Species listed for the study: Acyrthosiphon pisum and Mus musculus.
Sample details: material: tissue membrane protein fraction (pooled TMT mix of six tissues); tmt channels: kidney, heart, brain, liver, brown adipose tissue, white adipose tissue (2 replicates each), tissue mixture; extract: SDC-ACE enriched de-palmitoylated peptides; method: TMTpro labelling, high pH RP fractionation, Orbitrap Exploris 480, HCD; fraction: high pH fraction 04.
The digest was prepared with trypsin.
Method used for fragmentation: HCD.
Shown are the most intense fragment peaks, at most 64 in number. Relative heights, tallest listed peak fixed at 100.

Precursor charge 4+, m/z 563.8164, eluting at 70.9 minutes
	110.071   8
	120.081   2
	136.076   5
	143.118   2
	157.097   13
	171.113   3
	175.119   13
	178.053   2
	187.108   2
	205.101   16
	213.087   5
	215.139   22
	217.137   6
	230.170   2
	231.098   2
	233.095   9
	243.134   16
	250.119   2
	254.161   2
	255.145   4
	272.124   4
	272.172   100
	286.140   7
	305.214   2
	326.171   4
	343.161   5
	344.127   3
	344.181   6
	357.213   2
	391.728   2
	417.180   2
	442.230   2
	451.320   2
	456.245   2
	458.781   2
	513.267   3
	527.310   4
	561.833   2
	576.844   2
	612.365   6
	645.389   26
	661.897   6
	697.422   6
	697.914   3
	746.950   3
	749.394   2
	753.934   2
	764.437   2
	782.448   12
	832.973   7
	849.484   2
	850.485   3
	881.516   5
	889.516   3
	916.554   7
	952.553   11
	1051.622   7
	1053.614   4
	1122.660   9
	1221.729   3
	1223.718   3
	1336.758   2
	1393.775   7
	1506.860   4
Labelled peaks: 110.07 (imm H), 143.12 (LG-CO internal), 171.11 (LG internal), 175.12 (y1), 205.10 (TM-CO internal), 213.09 (DP internal), 215.14 (a2), 231.10 (ET internal), 233.10 (TM internal), 243.13 (b2), 254.16 (y2-H2O), 255.15 (y2-NH3), 272.12 (GDV internal), 272.17 (y2), 286.14 (LGD internal), 305.21 (tag ion), 326.17 (b3-H2O), 343.16 (GDVA internal), 344.18 (b3), 417.18 (MLGD internal), 458.78 (y5++), 527.31 (y6++), 576.84 (y7++), 612.37 (y8++), 645.39 (PK[TMTpro]D internal), 661.90 (y9++), 697.42 (y10++), 746.95 (y11++), 782.45 (HPK[TMTpro]D internal), 832.97 (y13++), 889.52 (y14++), 916.55 (y5), 1053.61 (y6), 1223.72 (y8)
ID: IETMLGDVAVAVHPK[TMTpro]DPR, probability 99%
PTMs: a TMTpro tag on K15
Matched intensity: 74%
Bond coverage: 13 of 17
Source protein: Valine--tRNA ligase (Vars1, Q9Z1Q9)
Location: 537-554
Residues whose order the peaks leave open: I1-E2, G6-D7, P14-D16